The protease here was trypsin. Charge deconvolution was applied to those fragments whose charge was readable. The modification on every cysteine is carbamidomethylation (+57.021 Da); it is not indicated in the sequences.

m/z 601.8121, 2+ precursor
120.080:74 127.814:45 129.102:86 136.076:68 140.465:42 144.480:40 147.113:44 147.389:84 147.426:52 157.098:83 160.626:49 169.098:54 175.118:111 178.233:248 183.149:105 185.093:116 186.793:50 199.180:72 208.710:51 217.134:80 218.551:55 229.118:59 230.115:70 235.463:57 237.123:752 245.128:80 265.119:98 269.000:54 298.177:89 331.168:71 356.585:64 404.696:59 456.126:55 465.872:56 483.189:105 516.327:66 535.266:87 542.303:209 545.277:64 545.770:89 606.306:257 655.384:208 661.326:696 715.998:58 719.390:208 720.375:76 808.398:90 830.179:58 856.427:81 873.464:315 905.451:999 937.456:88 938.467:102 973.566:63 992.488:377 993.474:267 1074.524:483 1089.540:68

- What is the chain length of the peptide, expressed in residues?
  The peptide has 11 residues.

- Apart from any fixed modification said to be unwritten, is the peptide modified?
  Negative.

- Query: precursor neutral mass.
  Computed: 1201.610 Da. Method: (m/z − 1.00728) × 2.

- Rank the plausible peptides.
  LPSPFPSNTSR
Confidence: 0.99
Alternative assignments: n/a

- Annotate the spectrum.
  * 120.080 = imm F
* 175.118 = y1
* 183.149 = a2
* 245.128 = y2-NH3
* 298.177 = b3
* 331.168 = y6 2+
* 404.696 = y7 2+
* 542.303 = b5
* 545.277 = y10 2+
* 661.326 = y6
* 808.398 = y7
* 905.451 = y8
* 992.488 = y9
* 1089.540 = y10

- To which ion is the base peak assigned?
  The signal at m/z 905.451 is annotated y8: the last 8 residues (PFPSNTSR), charge 1+.